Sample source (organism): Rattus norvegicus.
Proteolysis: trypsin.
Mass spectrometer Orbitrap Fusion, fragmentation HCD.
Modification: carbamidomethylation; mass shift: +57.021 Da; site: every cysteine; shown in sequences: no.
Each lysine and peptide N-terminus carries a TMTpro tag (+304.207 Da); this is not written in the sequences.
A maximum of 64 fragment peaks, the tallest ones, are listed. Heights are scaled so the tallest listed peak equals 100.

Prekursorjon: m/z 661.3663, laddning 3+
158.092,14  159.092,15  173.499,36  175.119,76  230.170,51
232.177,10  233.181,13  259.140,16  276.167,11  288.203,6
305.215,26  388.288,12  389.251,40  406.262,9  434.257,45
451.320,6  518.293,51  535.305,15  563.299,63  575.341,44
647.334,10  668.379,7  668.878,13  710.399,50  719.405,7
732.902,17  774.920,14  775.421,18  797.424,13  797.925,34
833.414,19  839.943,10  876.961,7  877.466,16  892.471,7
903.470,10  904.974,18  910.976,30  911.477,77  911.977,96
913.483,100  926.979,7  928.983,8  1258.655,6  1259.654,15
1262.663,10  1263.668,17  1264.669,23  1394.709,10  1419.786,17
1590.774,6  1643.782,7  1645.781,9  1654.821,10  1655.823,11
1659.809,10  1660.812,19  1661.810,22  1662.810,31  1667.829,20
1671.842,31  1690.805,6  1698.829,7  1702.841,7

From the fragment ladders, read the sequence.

The neutral mass calculated from the precursor m/z 661.3663 and charge 3+ is 1981.077 Da.

Reading the y ions from the C-terminus, with water plus a proton (19.018) as the start:
y1 175.119: +156.101 = R
y2 276.167: +101.048 = T
y3 389.251: +113.084 = L/I
y4 518.293: +129.042 = E
y5 647.334: +129.041 = E
y6 833.414: +186.080 = W
y ion 1419.786: +586.372 = residues left unassigned
Between the last y ion and the whole peptide (MH+): 562.30 = a gap consistent with E + E, after taking off the terminal +304.21

With a proton (1.007) as the starting point, the b ladder from the N-terminus reads:
b1 434.257: +433.250 = E with the terminal +304.21
b2 563.299: +129.042 = E

That gives EE(586.372 Da)WEELTR; these steps do not settle the rest. Leu and Ile weigh the same, so both are written L.

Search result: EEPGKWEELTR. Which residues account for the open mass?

586.372 = PGK(+304.21) (calculated 586.376)
The peptide's calculated mass is 1981.077 Da.

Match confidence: almost certain
Assigned peaks:
mz,ion
158.092,y1-NH3
159.092,immonium W
175.119,y1
259.140,y2-NH3
276.167,y2
305.215,intact tag
389.251,y3
406.262,a1
434.257,b1
518.293,y4
535.305,a2
563.299,b2
575.341,b5²⁺
647.334,y5
668.379,b6²⁺
710.399,y9²⁺
732.902,b7²⁺
774.920,y10²⁺
775.421,y10²⁺ iso1
797.424,b8²⁺
833.414,y6
1419.786,y9